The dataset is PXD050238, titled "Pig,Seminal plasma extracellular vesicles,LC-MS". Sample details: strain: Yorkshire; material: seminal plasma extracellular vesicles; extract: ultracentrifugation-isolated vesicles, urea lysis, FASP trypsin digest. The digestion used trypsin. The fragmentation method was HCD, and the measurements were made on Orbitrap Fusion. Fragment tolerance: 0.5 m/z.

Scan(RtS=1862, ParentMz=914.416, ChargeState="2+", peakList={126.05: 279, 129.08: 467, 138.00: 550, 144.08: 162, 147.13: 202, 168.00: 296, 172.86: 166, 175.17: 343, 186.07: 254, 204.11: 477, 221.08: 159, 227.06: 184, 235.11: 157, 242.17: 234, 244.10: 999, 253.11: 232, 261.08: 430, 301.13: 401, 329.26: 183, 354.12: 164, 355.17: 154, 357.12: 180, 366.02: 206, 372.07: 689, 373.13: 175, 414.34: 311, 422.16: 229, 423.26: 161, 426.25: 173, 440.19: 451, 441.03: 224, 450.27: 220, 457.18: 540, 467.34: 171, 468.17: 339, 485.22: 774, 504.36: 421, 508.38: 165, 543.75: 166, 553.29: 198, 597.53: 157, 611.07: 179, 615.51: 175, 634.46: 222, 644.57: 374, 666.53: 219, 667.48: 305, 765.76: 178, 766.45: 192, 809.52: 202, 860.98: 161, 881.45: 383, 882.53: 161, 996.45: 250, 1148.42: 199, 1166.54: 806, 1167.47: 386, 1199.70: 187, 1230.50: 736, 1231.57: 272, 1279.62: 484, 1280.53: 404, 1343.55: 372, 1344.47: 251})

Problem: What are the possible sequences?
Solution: AGDQIISM[Oxidation]DDVYGGTNR
Match probability: 99%

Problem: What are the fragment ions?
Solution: [(129.08, "b(2)"), (175.17, "y(1)"), (227.06, "b(3)-NH3"), (244.10, "b(3)"), (354.12, "b(4)-H2O"), (372.07, "b(4)"), (373.13, "b(4)+i"), (467.34, "b(5)-H2O"), (468.17, "b(5)-NH3"), (485.22, "b(5)"), (504.36, "y(5)"), (667.48, "y(6) or b(7)-H2O"), (766.45, "y(7)"), (881.45, "y(8)"), (882.53, "y(8)+i"), (996.45, "y(9)"), (1230.50, "y(11)"), (1231.57, "y(11)+i"), (1343.55, "y(12)"), (1344.47, "y(12)+i")]

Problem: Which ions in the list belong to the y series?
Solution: y1, y5, y7, y8, y9, y11 and y12.

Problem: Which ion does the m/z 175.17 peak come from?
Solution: Assignment for m/z 175.17: y(1), i.e. the last residue (R), charge 1+.